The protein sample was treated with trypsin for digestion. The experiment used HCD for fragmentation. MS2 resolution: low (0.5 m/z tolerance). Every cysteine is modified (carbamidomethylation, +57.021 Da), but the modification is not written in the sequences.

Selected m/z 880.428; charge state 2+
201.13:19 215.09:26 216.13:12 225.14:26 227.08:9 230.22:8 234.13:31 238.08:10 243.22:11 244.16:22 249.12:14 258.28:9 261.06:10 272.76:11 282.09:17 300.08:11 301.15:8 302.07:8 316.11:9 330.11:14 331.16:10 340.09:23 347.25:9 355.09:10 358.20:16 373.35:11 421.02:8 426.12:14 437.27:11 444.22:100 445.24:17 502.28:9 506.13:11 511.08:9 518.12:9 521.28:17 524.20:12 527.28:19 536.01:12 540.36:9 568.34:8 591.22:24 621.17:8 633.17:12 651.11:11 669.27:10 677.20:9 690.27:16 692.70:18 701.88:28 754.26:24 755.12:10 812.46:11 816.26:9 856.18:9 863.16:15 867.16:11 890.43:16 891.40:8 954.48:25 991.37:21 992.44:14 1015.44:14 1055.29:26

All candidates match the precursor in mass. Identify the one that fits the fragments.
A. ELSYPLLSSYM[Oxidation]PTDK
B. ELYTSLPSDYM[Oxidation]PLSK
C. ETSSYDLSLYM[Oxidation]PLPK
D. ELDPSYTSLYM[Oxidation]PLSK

Select D (ELDPSYTSLYM[Oxidation]PLSK). How many b and y ions does each candidate match? 3 for A, 9 for B, 3 for C and 12 for D.

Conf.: 99%
Matched peaks:
234.13  y2
347.25  y3
444.22  y4
591.22  y5
754.26  y6
954.48  y8
701.88  y12++
243.22  b2
358.20  b3
225.14  b2-H2O
340.09  b3-H2O
524.20  b5-H2O
215.09  a2
677.20  a6
330.11  a3 or y3-NH3
445.24  y4 M+1
755.12  y6 M+1